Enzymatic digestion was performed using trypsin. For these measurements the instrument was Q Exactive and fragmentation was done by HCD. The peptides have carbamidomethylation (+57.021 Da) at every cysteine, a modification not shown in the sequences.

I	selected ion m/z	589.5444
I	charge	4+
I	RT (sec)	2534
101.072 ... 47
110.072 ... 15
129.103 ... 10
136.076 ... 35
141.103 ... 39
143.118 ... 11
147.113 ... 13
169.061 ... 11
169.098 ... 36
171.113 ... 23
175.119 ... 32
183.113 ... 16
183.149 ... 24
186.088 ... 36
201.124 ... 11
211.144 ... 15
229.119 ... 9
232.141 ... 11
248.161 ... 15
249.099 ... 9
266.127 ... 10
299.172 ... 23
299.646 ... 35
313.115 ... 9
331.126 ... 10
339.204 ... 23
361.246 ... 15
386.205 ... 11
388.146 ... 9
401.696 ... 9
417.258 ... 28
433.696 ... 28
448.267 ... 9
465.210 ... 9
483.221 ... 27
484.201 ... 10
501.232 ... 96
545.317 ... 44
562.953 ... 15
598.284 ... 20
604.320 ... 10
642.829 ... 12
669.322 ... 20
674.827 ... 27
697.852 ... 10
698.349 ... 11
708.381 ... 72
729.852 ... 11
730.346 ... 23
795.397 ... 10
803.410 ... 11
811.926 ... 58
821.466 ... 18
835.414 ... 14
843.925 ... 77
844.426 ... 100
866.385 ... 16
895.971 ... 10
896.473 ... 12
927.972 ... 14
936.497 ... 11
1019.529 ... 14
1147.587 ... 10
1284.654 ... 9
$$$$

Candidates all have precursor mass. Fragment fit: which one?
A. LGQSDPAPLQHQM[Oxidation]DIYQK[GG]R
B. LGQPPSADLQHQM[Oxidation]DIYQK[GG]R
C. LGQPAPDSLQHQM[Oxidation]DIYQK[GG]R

A.

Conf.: 99%
Fragment assignments:
101.072,immonium Q
110.072,immonium H
136.076,immonium Y
141.103,internal PA-CO
143.118,a2
169.098,internal PA
171.113,b2
175.119,y1
183.149,internal PL-CO
186.088,internal GQ
201.124,internal DI-CO
211.144,internal PL
229.119,internal DI
266.127,internal QH
299.172,b3
313.115,internal QSD-H2O
331.126,internal QSD
339.204,internal PLQ
386.205,b4
388.146,internal GQSD
417.258,y2
483.221,b5-H2O
484.201,b5-NH3
501.232,b5
545.317,y3
562.953,y12 3+
598.284,b6
604.320,internal PLQHQ
642.829,y9-CH4SO 2+
669.322,b7
674.827,y9 2+
708.381,y4
729.852,y10-H2O 2+
730.346,y10-NH3 2+
795.397,y11 2+
811.926,y12-CH4SO 2+
821.466,y5
835.414,y12-NH3 2+
843.925,y12 2+
844.426,y12 2+ iso1
895.971,y14-CH4SO 2+
896.473,y14-CH4SO 2+ iso1
927.972,y14 2+
936.497,y6
1019.529,y7-CH4SO
1147.587,y8-CH4SO
1284.654,y9-CH4SO